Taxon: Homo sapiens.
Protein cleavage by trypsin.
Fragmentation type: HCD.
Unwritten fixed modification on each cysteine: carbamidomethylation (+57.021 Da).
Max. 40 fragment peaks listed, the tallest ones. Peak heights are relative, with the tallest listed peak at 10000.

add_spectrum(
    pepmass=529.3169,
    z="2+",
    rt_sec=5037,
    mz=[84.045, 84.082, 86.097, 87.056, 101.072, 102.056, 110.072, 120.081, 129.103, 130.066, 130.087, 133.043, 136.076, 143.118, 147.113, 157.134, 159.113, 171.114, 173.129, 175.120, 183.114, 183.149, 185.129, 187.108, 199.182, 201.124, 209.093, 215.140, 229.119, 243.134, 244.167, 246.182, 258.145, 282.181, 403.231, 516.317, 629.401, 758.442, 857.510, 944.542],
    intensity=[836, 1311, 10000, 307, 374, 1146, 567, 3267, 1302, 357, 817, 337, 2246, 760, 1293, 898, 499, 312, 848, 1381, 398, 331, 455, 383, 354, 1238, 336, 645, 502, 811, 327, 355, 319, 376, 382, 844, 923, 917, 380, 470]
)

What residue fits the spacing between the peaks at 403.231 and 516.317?
Subtraction gives 113.086, which matches the residue mass of leucine or isoleucine (L/I) (113.084).

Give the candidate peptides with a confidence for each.
LSVEILLDR (near certain)

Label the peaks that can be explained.
y1+ at 175.120 | y3+ at 403.231 | y4+ at 516.317 | y5+ at 629.401 | y6+ at 758.442 | y7+ at 857.510 | y8+ at 944.542 | b2+ at 201.124 | b2-H2O+ at 183.114 | b3-H2O+ at 282.181 | a2+ at 173.129 | internal SV-CO at 159.113 | internal SV at 187.108 | internal EI-CO at 215.140 | internal VE at 229.119 | internal EI at 243.134 | immonium E-H2O at 84.045 | immonium L/I at 86.097 | immonium E at 102.056

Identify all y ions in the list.
y1, y3, y4, y5, y6, y7 and y8.